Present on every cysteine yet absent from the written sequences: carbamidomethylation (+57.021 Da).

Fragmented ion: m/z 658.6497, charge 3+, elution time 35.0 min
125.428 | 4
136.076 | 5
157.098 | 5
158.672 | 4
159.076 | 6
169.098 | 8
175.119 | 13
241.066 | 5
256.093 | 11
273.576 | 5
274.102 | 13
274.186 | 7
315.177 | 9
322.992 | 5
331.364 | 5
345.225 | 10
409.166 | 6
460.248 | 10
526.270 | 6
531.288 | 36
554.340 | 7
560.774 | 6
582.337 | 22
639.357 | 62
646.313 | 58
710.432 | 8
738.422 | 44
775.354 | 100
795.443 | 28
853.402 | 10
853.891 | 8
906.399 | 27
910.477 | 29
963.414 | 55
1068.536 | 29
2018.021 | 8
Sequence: SARPAVGVGDTGMEDAN[Deamidated]AVR - confident
Molecular formula: C79H132N26O31S; Monoisotopic mass: 1972.9273 Da; Bonds covered: 16 of 19
Fragment assignments:
- internal-VG, 157.098
- b2, 159.076
- internal-PA, 169.098
- y1, 175.119
- internal-GDT-H2O, 256.093
- internal-GDT, 274.102
- y2, 274.186
- b3, 315.177
- y3, 345.225
- y4, 460.248
- b12-NH3^2, 526.270
- y5, 531.288
- a6, 554.340
- b6, 582.337
- b7, 639.357
- y6, 646.313
- a8, 710.432
- b8, 738.422
- y7, 775.354
- b9, 795.443
- y8, 906.399
- b10, 910.477
- y9, 963.414
- b12, 1068.536

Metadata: Sampled organism(s): Homo sapiens. Digestion protease: trypsin. Ions fragmented via HCD.